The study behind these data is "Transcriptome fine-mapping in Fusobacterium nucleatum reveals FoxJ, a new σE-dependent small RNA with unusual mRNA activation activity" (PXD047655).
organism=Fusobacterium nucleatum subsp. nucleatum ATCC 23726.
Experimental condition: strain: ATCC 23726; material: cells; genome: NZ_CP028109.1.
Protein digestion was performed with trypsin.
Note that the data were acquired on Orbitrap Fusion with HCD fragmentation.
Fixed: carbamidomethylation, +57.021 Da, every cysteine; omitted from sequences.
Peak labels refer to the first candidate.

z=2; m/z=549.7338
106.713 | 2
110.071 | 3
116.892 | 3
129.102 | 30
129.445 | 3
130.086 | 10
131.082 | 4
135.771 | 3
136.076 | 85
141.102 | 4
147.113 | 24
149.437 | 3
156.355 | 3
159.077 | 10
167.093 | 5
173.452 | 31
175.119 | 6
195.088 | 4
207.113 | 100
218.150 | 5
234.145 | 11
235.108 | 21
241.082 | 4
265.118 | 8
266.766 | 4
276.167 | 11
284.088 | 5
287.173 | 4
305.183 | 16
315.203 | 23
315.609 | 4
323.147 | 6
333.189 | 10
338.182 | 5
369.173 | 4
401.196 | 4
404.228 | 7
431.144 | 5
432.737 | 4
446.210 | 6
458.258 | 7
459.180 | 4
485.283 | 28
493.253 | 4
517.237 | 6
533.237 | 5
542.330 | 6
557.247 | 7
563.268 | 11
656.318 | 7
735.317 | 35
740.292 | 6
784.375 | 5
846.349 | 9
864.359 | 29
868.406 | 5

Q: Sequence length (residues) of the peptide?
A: A total of 10 residues.

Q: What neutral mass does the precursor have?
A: Result 1097.453 Da; calc: (m/z − 1.00728) × 2.

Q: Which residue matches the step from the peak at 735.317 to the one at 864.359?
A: Between the peaks lies a gap of 129.042, matching glutamate (E), for which the residue mass is 129.043.

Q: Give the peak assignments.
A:
129.10	y1-H2O
130.09	y1-NH3
131.08	int. AS-CO
136.08	Y immonium
147.11	y1
159.08	int. AS
207.11	a2
234.15	y2
235.11	b2
287.17	y3-H2O
305.18	y3
431.14	int. EGDE
563.27	y5
735.32	y7
846.35	y8-H2O
864.36	y8

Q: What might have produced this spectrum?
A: AYEGDEEASK
Posterior probability: 99%
Probably mixed in: YAGHQVQPAK/2 at m/z 549.79, with y2 218.15, y3 315.20, y5 542.33, b5 557.25, b6 656.32, b7 784.38